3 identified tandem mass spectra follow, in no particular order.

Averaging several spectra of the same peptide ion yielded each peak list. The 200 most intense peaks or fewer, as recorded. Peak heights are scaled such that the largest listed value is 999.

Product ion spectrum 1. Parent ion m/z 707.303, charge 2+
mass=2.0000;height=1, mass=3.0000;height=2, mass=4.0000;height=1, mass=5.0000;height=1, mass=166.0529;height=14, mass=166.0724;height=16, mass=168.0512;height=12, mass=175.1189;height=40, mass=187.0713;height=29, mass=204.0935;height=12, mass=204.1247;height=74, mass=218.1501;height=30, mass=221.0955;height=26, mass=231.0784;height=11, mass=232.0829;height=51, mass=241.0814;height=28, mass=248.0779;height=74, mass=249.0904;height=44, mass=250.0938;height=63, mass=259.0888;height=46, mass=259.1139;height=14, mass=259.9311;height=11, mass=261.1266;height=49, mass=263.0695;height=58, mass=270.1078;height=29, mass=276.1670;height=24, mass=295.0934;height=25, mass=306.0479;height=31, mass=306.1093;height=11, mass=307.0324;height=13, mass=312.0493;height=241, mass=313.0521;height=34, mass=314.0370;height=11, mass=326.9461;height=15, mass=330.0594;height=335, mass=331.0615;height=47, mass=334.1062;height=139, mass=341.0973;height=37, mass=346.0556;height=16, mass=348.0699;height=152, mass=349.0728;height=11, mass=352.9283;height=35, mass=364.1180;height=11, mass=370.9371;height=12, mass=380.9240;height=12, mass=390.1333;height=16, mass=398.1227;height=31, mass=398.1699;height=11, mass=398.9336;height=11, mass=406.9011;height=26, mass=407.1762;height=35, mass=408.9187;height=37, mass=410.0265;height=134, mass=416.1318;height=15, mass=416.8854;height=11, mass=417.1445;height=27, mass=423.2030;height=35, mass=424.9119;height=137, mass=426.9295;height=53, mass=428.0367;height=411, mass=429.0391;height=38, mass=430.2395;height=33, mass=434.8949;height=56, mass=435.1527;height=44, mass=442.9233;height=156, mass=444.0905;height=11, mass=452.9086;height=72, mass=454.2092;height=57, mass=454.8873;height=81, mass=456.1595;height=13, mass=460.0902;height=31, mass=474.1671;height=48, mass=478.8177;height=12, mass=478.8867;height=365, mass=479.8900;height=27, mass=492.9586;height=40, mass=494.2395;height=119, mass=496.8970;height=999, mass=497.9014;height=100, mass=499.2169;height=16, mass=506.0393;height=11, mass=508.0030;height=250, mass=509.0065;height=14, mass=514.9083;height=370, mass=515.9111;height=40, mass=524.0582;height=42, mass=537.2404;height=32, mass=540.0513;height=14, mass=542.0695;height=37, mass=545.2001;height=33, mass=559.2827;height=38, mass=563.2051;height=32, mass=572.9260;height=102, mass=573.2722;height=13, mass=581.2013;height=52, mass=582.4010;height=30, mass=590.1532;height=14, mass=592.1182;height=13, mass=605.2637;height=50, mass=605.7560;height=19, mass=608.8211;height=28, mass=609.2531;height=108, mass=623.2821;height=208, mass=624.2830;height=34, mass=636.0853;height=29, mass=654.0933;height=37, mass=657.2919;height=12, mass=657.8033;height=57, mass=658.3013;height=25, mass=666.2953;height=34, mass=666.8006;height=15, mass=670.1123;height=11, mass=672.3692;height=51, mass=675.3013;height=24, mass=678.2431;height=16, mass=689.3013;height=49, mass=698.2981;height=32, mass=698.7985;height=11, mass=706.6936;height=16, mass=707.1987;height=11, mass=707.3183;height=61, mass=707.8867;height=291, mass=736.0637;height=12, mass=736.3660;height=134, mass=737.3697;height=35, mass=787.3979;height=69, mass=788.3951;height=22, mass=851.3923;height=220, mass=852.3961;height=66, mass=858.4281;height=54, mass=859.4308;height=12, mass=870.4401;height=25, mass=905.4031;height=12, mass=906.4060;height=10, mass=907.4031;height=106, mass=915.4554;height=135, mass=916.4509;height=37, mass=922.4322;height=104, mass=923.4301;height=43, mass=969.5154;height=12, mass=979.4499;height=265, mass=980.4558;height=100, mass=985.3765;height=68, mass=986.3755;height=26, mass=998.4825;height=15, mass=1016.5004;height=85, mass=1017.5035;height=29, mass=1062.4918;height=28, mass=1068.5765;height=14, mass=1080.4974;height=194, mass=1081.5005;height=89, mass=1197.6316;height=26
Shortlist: {"ADM(+15.99)TGADIEAM(+15.99)TR": 0.99}
From protein: Large ribosomal subunit protein uL11 (rplK, P0A7J7)
Organism: Escherichia coli
Fragment ions:
175.12 y1
276.17 y2
423.20 y3
494.24 y4
623.28 y5
736.37 y6
851.39 y7
922.43 y8
979.45 y9
1080.50 y10
187.07 b2
334.11 b3
435.15 b4
678.24 b7
430.24 y4-CH4SO
559.28 y5-CH4SO
672.37 y6-CH4SO
787.40 y7-CH4SO
858.43 y8-CH4SO
905.40 y8-NH3
915.46 y9-CH4SO
1016.50 y10-CH4SO
1062.49 y10-H2O
605.76 y11-NH3^2
270.11 b3-CH4SO
417.14 b4-H2O
474.17 b5-H2O
499.22 b6-CH4SO
545.20 b6-H2O
306.11 a3
675.30 p-CH4SO^2
698.30 p-H2O^2
364.12 DM(+15.99)T internal
624.28 y5 iso1
698.80 p-H2O^2 iso1
737.37 y6 iso1
788.40 y7-CH4SO iso1
852.40 y7 iso1
859.43 y8-CH4SO iso1
906.41 y8-NH3 iso1
916.45 y9-CH4SO iso1
923.43 y8 iso1
980.46 y9 iso1
1017.50 y10-CH4SO iso1
1081.50 y10 iso1

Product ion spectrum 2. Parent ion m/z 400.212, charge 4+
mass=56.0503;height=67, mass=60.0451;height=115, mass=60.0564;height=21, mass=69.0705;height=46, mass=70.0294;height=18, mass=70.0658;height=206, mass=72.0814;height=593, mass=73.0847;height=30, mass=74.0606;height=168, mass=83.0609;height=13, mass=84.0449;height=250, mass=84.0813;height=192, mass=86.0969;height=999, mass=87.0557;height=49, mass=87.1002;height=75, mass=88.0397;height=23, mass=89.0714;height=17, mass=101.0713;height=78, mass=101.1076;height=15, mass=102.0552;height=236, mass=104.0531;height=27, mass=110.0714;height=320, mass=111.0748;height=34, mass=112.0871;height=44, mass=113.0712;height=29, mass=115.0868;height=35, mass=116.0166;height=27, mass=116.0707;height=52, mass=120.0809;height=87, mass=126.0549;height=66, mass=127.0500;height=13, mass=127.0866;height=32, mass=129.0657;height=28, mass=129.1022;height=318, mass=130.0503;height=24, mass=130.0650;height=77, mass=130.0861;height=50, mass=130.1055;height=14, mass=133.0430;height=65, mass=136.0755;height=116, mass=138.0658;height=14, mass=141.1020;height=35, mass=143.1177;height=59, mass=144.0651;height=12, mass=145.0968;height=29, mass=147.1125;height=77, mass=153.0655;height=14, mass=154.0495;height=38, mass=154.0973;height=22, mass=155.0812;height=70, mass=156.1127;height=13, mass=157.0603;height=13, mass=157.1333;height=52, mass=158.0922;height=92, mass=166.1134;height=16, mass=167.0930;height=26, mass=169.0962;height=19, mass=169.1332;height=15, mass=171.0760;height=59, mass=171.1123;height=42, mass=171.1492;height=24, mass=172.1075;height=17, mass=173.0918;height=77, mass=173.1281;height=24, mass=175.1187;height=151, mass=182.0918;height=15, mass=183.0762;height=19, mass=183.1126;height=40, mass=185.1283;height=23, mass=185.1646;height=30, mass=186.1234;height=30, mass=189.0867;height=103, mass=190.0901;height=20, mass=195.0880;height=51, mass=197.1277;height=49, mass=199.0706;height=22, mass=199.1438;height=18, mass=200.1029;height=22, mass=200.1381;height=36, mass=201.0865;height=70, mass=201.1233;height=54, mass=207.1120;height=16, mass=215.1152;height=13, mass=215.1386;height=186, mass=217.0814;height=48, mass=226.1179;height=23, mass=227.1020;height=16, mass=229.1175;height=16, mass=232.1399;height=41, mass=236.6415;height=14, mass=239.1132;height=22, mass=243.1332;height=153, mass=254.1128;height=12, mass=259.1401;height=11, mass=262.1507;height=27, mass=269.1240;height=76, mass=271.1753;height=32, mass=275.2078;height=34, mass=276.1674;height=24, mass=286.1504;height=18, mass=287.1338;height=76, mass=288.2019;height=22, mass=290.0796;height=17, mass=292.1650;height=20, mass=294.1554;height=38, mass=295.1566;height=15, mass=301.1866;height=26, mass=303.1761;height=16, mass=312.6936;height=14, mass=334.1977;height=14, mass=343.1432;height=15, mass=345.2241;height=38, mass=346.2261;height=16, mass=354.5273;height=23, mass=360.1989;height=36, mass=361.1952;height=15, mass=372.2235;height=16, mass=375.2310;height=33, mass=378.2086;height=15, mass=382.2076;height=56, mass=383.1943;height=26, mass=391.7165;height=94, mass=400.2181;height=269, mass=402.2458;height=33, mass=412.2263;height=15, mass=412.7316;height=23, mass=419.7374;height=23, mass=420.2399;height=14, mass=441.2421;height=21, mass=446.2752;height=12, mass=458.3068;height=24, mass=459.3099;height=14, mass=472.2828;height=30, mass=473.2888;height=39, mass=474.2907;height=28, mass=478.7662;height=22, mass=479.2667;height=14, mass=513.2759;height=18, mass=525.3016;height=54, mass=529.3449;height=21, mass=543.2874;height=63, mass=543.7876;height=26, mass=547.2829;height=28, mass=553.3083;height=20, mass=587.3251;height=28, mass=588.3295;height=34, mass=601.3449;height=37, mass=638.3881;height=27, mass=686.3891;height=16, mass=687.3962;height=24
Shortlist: {"AKTAC(+57.02)EVAEISYKK": 0.99}
From protein: DNA-binding transcriptional dual regulator CRP (crp, P0ACJ8)
Organism: Escherichia coli
Fragment ions:
147.11 y1
74.06 y1^2
275.21 y2
525.30 y4
638.39 y5
419.74 y7^2
200.14 b2
301.19 b3
372.22 b4
129.10 y1-H2O
130.09 y1-NH3
183.11 b2-NH3
400.22 p^4
60.05 imm(S)
72.08 imm(V)
84.04 imm(E-H2O)
84.08 imm(K-NH3)
86.10 imm(L/I)
101.11 imm(K)
102.06 imm(E)
133.04 imm(C(cam))
136.08 imm(Y)
73.08 imm(V) iso1
87.10 imm(L/I) iso1
420.24 y7^2 iso1

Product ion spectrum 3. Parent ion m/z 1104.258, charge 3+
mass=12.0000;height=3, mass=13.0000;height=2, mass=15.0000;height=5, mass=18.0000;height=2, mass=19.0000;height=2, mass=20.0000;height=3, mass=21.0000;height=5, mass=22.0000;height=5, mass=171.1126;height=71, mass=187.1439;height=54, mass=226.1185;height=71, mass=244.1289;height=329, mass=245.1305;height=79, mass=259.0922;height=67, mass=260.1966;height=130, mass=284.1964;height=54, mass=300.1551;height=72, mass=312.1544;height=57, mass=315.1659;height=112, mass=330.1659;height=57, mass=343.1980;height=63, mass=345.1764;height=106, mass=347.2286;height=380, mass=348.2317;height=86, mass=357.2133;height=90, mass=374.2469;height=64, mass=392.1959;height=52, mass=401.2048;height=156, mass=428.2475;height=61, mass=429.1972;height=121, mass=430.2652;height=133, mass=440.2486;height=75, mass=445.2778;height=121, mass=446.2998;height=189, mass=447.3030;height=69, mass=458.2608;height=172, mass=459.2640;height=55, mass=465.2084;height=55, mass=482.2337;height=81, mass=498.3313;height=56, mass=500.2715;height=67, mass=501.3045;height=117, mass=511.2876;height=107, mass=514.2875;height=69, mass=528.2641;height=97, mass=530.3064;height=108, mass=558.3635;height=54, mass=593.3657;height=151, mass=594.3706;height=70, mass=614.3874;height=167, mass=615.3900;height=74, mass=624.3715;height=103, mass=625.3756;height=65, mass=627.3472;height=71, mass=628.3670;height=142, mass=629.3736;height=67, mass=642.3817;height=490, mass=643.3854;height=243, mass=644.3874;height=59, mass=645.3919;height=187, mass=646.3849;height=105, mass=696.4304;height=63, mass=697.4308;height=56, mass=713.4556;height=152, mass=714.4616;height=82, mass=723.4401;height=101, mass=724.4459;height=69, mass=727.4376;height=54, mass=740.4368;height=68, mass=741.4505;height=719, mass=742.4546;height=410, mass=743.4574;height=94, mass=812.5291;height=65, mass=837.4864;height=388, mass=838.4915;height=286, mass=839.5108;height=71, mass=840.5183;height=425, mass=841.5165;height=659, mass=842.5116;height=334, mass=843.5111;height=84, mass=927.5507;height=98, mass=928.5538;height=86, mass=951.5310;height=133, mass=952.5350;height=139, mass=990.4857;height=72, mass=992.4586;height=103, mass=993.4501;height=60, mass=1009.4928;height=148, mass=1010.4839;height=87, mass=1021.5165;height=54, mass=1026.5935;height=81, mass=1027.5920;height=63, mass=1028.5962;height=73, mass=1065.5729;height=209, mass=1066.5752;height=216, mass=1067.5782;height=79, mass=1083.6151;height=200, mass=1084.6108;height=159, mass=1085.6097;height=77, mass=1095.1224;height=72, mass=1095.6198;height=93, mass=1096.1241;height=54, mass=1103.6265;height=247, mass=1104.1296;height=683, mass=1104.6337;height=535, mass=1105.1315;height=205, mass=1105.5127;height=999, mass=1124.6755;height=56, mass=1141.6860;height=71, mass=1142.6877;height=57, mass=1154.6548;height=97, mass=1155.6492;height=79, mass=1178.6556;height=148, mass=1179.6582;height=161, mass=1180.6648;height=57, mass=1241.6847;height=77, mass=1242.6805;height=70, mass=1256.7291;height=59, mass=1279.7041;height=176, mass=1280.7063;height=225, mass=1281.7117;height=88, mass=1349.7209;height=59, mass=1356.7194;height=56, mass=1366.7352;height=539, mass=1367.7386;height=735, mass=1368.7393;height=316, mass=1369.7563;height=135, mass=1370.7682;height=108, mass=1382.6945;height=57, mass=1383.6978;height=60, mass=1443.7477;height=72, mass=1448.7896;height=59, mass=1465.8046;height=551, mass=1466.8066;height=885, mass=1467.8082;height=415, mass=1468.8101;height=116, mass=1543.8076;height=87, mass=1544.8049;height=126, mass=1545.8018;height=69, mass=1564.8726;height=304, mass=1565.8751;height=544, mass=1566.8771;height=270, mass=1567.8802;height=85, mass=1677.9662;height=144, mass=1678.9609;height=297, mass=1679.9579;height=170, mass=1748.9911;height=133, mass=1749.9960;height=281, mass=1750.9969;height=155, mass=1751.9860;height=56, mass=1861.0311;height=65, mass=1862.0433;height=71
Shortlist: {"ALSATVSAN(+0.98)AM(+15.99)AKDTIALVVSTLNNPFFVSLK": 0.95}
From protein: Ribose import binding protein RbsB (rbsB, P02925)
Organism: Escherichia coli
Fragment ions:
260.20 y2
347.23 y3
446.30 y4
593.37 y5
740.44 y6
837.49 y7
951.53 y8
1065.57 y9
1178.66 y10
1279.70 y11
1366.74 y12
1465.80 y13
1564.87 y14
1677.97 y15
1748.99 y16
343.20 b4
1349.72 y12-NH3
1448.79 y13-NH3
1095.12 y20-NH3^2
284.20 ALV internal
312.15 DTI-H2O internal
315.17 AKD internal
330.17 DTI internal
345.18 KDT internal
392.20 PFF internal
401.20 DTIA internal
458.26 KDTI internal
348.23 y3 iso1
447.30 y4 iso1
459.26 KDTI internal iso1
594.37 y5 iso1
838.49 y7 iso1
952.54 y8 iso1
1066.58 y9 iso1
1067.58 y9 iso2
1095.62 y20-NH3^2 iso1
1096.12 y20-NH3^2 iso2
1179.66 y10 iso1
1180.66 y10 iso2
1280.71 y11 iso1
1281.71 y11 iso2
1367.74 y12 iso1
1368.74 y12 iso2
1369.76 y12 iso3
1466.81 y13 iso1
1467.81 y13 iso2
1468.81 y13 iso3
1565.88 y14 iso1
1566.88 y14 iso2
1567.88 y14 iso3

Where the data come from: This one is from Escherichia coli. The data were collected using HCD fragmentation.